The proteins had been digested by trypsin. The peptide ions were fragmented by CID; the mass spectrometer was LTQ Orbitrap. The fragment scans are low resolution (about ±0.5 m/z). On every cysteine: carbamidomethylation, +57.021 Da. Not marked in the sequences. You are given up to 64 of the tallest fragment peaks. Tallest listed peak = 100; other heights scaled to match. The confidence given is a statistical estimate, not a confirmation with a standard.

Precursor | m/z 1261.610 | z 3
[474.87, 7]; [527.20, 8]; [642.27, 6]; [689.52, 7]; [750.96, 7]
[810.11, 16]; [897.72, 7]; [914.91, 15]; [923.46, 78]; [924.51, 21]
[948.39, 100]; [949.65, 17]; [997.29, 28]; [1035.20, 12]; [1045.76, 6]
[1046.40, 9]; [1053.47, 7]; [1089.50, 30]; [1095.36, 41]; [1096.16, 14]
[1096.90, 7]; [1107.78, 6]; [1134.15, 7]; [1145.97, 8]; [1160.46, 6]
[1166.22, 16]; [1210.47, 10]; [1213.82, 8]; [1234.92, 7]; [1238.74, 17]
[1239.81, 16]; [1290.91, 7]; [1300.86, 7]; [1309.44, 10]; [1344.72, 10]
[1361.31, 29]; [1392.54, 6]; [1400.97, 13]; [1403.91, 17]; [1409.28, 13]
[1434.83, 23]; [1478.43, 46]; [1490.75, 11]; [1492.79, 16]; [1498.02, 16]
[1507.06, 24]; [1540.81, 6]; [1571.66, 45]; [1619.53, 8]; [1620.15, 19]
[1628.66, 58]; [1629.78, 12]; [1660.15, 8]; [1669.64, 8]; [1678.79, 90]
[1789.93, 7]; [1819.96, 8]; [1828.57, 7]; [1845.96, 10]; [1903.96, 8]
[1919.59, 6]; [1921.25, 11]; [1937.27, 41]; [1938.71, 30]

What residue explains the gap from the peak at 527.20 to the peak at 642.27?
Gap of 115.07 observed, consistent with residue mass 115.03 for aspartate (D).

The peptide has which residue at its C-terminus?
Lysine, K.

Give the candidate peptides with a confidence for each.
ISNIVDEGSFDEWNALM(ox)PEENPLAFPGYENKLK
Match confidence: very high, 99%
Also possible: none

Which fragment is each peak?
y8++: 474.87
b5: 527.20
b6: 642.27
y16++: 923.46
y8: 948.39
y17++: 997.29
y18++: 1053.47
y19++: 1089.50
y9: 1095.36
y9 13C: 1096.16
y20++: 1145.97
b11-NH3: 1160.46
b23++: 1309.44
b24++: 1344.72
y23++: 1361.31
b25-H2O++: 1409.28
y24++: 1434.83
y25++: 1478.43
y13: 1490.75
b13: 1492.79
y26++: 1507.06
y27++: 1571.66
y14 or y28-H2O++: 1619.53
y28++: 1628.66
y29-NH3++ or y29-H2O++: 1669.64
y16: 1845.96

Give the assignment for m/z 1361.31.
The signal at m/z 1361.31 is annotated y23++: the last 23 residues (DEWNALMPEENPLAFPGYENKLK), charge 2+.

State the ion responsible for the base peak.
The signal at m/z 948.39 is annotated y8: the last 8 residues (PGYENKLK), charge 1+.

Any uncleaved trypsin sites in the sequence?
1 found, after K31.

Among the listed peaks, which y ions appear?
y8, y9, y13, y16, y17, y18, y19, y20, y23, y24, y25, y26, y27 and y28.